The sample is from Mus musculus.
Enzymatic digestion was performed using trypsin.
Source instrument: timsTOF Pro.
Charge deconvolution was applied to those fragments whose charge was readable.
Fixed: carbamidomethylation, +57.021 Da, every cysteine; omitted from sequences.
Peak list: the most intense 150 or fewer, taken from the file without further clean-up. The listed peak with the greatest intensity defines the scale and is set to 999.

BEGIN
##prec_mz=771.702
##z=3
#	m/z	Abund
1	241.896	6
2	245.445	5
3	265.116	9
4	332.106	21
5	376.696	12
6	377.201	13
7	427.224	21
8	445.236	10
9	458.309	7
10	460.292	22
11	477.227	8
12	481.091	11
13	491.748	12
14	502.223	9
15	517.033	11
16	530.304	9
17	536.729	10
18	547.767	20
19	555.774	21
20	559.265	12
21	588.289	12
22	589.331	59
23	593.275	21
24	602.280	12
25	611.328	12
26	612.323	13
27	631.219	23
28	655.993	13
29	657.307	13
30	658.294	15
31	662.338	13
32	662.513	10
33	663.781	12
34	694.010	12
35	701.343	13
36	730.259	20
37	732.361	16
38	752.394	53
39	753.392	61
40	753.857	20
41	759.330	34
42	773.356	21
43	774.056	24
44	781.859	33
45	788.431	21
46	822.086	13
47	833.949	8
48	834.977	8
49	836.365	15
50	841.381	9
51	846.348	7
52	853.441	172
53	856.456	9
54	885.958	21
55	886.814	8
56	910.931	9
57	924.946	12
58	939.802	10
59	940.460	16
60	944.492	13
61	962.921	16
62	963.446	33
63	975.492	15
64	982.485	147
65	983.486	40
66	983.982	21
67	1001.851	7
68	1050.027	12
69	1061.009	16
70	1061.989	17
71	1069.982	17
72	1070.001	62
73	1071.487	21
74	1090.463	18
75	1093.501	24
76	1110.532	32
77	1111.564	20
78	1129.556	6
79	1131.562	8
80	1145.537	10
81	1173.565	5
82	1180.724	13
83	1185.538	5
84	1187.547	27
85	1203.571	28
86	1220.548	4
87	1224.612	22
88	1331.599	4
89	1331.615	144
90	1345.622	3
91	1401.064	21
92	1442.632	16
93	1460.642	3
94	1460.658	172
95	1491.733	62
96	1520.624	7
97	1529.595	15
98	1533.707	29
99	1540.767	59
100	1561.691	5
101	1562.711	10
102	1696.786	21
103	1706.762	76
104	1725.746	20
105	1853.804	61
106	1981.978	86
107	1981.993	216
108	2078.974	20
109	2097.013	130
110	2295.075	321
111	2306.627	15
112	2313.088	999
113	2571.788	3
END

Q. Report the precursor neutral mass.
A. Take the m/z, subtract 1.00728, multiply what remains by 3, and you get 2312.084 Da.

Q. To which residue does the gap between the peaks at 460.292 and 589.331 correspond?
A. Between the peaks lies a gap of 129.039, matching glutamate (E), for which the residue mass is 129.043.

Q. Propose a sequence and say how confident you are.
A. DTDPDSKPFSLQETYEAK(hib)R (90%)

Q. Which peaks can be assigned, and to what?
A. internal TY at 265.116; b3 at 332.106; y5^2 at 376.696; y6^2 at 427.224; y3 at 460.292; y7^2 at 491.748; b9^2 at 502.223; b10-H2O^2 at 536.729; y8^2 at 555.774; y4 at 589.331; b11-H2O^2 at 593.275; b11^2 at 602.280; y9^2 at 612.323; b6 at 631.219; b12-H2O^2 at 657.307; y5 at 752.394; b7 at 759.330; y6 at 853.441; b17^2 at 962.921; y7 at 982.485; y7 13C at 983.486; b18^2 at 1069.982; b10 at 1090.463; y8-NH3 at 1093.501; y8 at 1110.532; b11-H2O at 1185.538; b11 at 1203.571; b12 at 1331.615; b13-H2O at 1442.632; b13 at 1460.658; a14 at 1533.707; b14 at 1561.691; b15-H2O at 1706.762; b16 at 1853.804; y16 at 1981.993; y17-H2O at 2078.974; y17 at 2097.013; precursor at 2313.088

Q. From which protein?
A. Septin-6 (Septin6, Q9R1T4), residues 310 to 328; the same sequence is also encoded elsewhere (other genes: 1).

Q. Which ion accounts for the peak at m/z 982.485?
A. The annotation at m/z 982.485 is y7, which stands for the last 7 residues (ETYEAKR), charge 1+.

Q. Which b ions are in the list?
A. b3, b6, b7, b9, b10, b11, b12, b13, b14, b16, b17 and b18.